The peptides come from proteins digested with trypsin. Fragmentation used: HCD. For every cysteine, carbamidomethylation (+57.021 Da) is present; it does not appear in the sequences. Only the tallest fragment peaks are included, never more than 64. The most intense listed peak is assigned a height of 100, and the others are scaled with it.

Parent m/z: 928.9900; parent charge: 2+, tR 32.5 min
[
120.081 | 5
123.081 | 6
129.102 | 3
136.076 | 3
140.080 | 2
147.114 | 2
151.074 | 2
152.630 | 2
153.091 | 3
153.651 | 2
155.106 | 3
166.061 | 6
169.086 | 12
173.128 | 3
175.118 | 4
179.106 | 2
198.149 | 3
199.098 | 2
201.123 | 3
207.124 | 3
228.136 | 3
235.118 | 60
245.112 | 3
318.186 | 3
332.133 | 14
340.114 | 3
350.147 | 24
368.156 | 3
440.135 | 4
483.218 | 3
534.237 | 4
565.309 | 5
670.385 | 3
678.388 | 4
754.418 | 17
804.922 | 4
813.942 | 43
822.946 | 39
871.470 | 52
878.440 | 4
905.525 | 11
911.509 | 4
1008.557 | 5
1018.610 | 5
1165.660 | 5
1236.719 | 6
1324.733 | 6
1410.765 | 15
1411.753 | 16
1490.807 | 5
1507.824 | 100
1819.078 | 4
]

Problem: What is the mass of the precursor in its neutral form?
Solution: A neutral mass of 1855.965 Da follows from (m/z − 1.00728) × 2.

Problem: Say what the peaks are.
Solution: 120.081 (imm F), 175.118 (y1), 207.124 (PH-CO internal), 228.136 (LN internal), 235.118 (PH internal), 332.133 (b3-H2O), 350.147 (b3), 534.237 (b5), 565.309 (y5), 678.388 (y6), 754.418 (y14++), 813.942 (y15-H2O++), 822.946 (y15++), 871.470 (y16++), 905.525 (y8), 1018.610 (y9), 1165.660 (y10), 1236.719 (y11), 1410.765 (y13), 1490.807 (y14-NH3), 1507.824 (y14)

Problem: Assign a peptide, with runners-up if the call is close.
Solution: N(+0.98)PHPSSAFLNLIGFVSR 0.99

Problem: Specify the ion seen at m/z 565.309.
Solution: Assignment for m/z 565.309: y5, i.e. the last 5 residues (GFVSR), charge 1+.

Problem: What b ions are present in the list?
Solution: b3 and b5.

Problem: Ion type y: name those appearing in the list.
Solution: y1, y5, y6, y8, y9, y10, y11, y13, y14, y15 and y16.